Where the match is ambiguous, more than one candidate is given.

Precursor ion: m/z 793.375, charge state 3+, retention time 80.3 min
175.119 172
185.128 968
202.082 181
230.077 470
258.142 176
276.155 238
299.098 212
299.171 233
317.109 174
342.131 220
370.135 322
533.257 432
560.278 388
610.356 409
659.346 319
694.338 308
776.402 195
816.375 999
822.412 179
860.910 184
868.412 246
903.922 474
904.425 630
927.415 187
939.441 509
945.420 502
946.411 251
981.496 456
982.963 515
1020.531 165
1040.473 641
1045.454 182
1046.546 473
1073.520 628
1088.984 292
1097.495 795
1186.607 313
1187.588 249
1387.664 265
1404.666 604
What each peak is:
- y7, 816.375
- b2, 185.128
- y20 2+, 1097.495
- y19 2+, 1040.473
- y16 2+ isotope, 904.425
- y9, 1073.520
- y12, 1404.666
- y18 2+, 982.963
- y17 2+, 939.441
- y8, 945.420
- y16 2+, 903.922
- int ND, 230.077
- y4, 533.257
- y10, 1186.607
- y20-NH3 2+, 1088.984
- y2, 276.155
- b3, 299.171
- int NDS-H2O, 299.098
- y8-H2O, 927.415
- int ND-CO, 202.082
- y2-H2O, 258.142
- int NDS, 317.109
Call: AINDSASSEVSMIKEPADQEEK
Confidence: high, 99%
Lower-ranked matches: none in contention
Formula: C97H160N26O41S
Intensity explained: 67%
Backbone bonds with an ion: 12 of 21
Measured neutral mass: 2377.103 Da
Residues the ladder does not order: A1-I2, S7-V10, S11-M12, P16-D18, Q19-E20, E21-K22

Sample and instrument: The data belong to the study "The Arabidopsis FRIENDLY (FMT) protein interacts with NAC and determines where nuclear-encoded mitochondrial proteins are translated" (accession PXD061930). Sample from Arabidopsis thaliana. Enzyme used for proteolysis: trypsin. Analysis was carried out on Q Exactive Plus.